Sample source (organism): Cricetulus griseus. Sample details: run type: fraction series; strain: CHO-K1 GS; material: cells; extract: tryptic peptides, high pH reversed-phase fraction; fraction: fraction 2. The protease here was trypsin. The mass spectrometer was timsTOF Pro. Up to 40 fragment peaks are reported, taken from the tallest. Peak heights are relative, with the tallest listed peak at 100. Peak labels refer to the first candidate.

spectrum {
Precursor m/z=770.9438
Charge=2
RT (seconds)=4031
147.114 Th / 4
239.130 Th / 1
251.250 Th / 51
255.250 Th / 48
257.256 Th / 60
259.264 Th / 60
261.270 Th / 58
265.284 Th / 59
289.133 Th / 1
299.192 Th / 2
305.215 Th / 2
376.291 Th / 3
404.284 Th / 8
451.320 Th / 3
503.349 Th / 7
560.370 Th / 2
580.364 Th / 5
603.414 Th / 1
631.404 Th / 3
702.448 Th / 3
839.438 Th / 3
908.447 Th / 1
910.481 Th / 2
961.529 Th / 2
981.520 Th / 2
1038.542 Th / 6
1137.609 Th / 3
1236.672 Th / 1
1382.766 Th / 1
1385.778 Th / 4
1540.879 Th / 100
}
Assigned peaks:
precursor	1540.879
b1	404.284
b2	503.349
y8	1038.542
y2	580.364
y9	1137.609
y5	839.438
b5	702.448
y1	451.320
a1	376.291
tag ion	305.215
y6	910.481
b8	961.529
b3	560.370
y7	981.520
Top candidate: [TMTpro]-VVGAAGSDEK[TMTpro] (fairly high)
Error: -1.5 ppm; Intensity explained: 30%; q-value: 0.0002; Measured neutral mass: 1539.873 Da; Stretches of unproven order: G6-D8